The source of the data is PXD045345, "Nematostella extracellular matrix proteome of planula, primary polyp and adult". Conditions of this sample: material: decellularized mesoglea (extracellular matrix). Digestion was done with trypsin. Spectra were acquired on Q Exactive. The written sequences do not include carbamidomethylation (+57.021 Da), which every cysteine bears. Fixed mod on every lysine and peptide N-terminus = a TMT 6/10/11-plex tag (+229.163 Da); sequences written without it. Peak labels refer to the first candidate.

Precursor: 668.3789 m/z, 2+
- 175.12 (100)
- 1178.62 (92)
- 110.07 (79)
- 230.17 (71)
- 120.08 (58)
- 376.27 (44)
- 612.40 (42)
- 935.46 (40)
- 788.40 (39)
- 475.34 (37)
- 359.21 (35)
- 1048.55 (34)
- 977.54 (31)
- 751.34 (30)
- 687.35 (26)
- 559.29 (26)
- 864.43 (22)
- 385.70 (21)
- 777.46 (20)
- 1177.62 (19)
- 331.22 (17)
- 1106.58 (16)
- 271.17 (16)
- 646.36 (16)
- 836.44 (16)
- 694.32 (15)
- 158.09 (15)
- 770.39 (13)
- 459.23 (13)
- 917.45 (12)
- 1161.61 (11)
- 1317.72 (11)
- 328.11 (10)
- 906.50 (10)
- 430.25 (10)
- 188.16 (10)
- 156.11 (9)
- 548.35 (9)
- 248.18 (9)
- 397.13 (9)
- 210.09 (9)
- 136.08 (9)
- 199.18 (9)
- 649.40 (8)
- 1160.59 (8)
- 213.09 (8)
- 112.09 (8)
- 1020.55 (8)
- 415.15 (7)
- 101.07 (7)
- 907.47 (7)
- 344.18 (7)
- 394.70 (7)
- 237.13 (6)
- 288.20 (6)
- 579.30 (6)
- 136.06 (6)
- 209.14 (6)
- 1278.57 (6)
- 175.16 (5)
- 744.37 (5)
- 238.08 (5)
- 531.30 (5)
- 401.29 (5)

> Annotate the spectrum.
175.12: y1; 288.20: y2; 401.29: y3; 548.35: y4; 649.40: y5; 777.46: y6; 906.50: y7; 977.54: y8; 359.21: b1; 430.25: b2; 559.29: b3; 687.35: b4; 788.40: b5; 935.46: b6; 1048.55: b7; 158.09: y1-NH3; 271.17: y2-NH3; 770.39: b5-H2O; 917.45: b6-H2O; 331.22: a1; 531.30: a3; 907.47: a6; 1020.55: a7; 101.07: immonium Q; 112.09: immonium R-NH3; 120.08: immonium F; 230.17: intact tag

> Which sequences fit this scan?
EAEQTFLIR (confidence 0.99)

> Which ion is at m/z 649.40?
m/z 649.40 is identified as y5, representing the last 5 residues (TFLIR), charge 1+.

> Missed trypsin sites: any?
The peptide contains none.

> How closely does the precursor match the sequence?
theoretical_mz=668.3771; error=+2.6 ppm.

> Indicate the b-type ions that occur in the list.
b1, b2, b3, b4, b5, b6 and b7.